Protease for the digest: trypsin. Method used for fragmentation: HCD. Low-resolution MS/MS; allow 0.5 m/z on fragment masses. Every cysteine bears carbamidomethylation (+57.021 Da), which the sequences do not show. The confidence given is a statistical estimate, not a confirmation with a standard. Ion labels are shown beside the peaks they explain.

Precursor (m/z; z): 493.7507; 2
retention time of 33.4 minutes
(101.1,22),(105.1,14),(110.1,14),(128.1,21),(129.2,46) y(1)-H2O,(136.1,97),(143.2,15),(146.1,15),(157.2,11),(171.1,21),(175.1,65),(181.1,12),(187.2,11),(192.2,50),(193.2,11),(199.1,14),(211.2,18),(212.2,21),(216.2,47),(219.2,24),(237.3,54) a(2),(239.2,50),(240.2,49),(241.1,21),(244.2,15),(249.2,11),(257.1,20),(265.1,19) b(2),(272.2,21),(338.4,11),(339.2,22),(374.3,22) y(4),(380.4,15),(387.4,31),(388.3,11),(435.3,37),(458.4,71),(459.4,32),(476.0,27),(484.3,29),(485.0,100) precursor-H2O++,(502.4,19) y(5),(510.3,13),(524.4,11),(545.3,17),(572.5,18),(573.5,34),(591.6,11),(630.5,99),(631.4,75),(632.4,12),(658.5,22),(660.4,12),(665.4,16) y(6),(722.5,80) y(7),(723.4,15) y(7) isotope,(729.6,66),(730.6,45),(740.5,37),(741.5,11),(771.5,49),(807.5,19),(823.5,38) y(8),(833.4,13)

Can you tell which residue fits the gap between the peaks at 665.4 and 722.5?
A difference of 57.1 is observed; it matches glycine (G), residue mass 57.0.

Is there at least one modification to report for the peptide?
No modification to report.

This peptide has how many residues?
It contains 9 residues.

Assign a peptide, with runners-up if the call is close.
YTGYQGGLK
Match probability: 99%

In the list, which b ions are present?
b2.

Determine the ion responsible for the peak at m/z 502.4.
Ion y(5) is the peak at m/z 502.4: the last 5 residues (QGGLK), charge 1+.

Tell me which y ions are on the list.
y4, y5, y6, y7 and y8.

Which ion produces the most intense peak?
m/z 485.0 is labelled precursor-H2O++, which refers to the whole peptide after loss of water.